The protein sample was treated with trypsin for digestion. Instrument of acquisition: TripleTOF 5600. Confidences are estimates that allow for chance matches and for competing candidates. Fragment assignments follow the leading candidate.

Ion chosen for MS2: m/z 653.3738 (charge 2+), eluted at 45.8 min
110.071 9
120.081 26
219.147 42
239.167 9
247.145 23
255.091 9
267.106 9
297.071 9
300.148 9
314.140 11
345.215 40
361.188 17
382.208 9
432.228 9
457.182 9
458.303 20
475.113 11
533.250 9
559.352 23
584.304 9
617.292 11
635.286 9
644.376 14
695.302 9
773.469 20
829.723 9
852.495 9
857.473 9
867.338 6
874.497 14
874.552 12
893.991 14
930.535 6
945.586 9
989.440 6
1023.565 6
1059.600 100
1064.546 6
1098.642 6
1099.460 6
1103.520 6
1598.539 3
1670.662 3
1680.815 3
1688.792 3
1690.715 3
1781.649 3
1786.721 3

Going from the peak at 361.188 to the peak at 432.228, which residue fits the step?
Measured gap 71.040 versus residue mass 71.037: a match to alanine (A).

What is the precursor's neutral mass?
The neutral mass is 1304.733 Da, from (m/z − 1.00728) × 2.

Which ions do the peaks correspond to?
- 345.22: y3 +PTK
- 458.30: y4 +I
- 559.35: y5 +T
- 773.47: y7 +TL
- 1059.60: y10 +NAT
- 247.15: b2 +FV
- 361.19: b3 +N
- 432.23: b4 +A
- 617.29: b6-NH3
- 219.15: a2
- 644.38: p-H2O 2+
- 120.08: imm. F

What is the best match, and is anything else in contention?
- FVNATTLTIPTK [firm]

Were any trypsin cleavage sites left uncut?
Count: 0.